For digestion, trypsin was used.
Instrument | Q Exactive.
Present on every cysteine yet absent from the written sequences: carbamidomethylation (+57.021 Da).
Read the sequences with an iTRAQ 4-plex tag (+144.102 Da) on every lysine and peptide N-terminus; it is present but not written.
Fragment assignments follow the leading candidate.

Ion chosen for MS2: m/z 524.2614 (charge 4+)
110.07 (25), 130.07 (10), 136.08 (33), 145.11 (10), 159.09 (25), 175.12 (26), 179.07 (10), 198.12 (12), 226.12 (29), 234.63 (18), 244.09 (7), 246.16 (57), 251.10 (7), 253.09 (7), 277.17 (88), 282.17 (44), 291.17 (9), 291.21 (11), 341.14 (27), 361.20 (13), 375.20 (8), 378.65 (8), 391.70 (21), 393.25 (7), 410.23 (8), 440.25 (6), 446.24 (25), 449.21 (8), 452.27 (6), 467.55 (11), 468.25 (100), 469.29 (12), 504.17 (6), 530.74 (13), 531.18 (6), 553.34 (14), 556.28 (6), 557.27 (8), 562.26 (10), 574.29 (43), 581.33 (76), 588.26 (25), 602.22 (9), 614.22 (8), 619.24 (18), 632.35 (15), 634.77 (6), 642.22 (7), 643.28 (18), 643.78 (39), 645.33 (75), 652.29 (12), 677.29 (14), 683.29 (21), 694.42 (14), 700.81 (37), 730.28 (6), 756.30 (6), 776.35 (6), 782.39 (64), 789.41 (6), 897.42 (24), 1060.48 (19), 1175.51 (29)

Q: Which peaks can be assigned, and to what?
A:
- y1 +R, 175.12
- y2 +A, 246.16
- y3 +E, 375.20
- y4 +A, 446.24
- y5 +Q, 574.29
- y6 +A, 645.33
- y7 +H, 782.39
- y7++, 391.70
- y8 +D, 897.42
- y8++, 449.21
- y9 +Y, 1060.48
- y9++, 530.74
- y10 +D, 1175.51
- y10++, 588.26
- y11++ +Q, 652.29
- y12++ +P, 700.81
- y12+++, 467.55
- b1 +H, 282.17
- b2 +W, 468.25
- b2++, 234.63
- b3 +I, 581.33
- b3++, 291.17
- b4 +L, 694.42
- y5-H2O, 556.28
- y5-NH3, 557.27
- y11-H2O++, 643.28
- y11-NH3++, 643.78
- a2, 440.25
- a3, 553.34
- internal-PQ-CO, 198.12
- internal-PQ, 226.12
- internal-QD, 244.09
- internal-DH, 253.09
- internal-PQD, 341.14
- internal-DYDH, 531.18
- internal-PQDYD, 619.24
- internal-PQDYDH, 756.30
- H immonium, 110.07
- Y immonium, 136.08
- W immonium, 159.09
- whole tag, 145.11

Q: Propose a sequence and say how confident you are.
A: HWILPQDYDHAQAEAR
Confidence: 0.99